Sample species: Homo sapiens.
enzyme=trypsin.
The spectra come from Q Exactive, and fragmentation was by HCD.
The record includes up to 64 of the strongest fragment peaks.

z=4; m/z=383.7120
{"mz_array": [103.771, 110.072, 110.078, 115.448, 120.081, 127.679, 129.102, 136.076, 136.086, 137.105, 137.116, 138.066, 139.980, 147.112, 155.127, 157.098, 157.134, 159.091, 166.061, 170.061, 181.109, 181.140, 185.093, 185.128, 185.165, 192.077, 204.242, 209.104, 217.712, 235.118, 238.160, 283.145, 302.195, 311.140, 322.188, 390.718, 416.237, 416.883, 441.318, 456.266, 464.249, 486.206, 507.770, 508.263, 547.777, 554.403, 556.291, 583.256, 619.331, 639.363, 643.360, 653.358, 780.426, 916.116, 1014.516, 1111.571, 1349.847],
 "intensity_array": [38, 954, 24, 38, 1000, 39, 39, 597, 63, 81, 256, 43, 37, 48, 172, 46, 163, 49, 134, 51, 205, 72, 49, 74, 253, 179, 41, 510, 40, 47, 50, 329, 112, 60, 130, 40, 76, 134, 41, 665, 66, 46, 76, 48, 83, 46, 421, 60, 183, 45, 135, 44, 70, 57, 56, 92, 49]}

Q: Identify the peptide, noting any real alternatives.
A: VIAHPSFHNINFK(+8) (confidence 0.99)

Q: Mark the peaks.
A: {"immonium H": 110.072, "immonium F": 120.081, "y1-18": 137.116, "y1": 155.127, "internal PS-28": 157.098, "internal IA-28": 157.134, "internal AH-28": 181.109, "internal PS": 185.093, "internal IA": 185.128, "a2": 185.165, "internal AH": 209.104, "internal HP": 235.118, "y2": 302.195, "y5^2": 322.188, "y6^2": 390.718, "y3": 416.237, "y10^3": 416.883, "y7^2": 464.249, "internal SFHN": 486.206, "y8^2": 507.770, "y9-17^2": 547.777, "y9^2": 556.291, "y5": 643.360, "y6": 780.426, "y8": 1014.516, "y9": 1111.571}

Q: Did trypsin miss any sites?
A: None were missed.

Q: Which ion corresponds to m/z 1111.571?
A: m/z 1111.571 corresponds to y9, i.e. the last 9 residues (PSFHNINFK), charge 1+.

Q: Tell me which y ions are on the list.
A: y1, y2, y3, y5, y6, y7, y8, y9 and y10.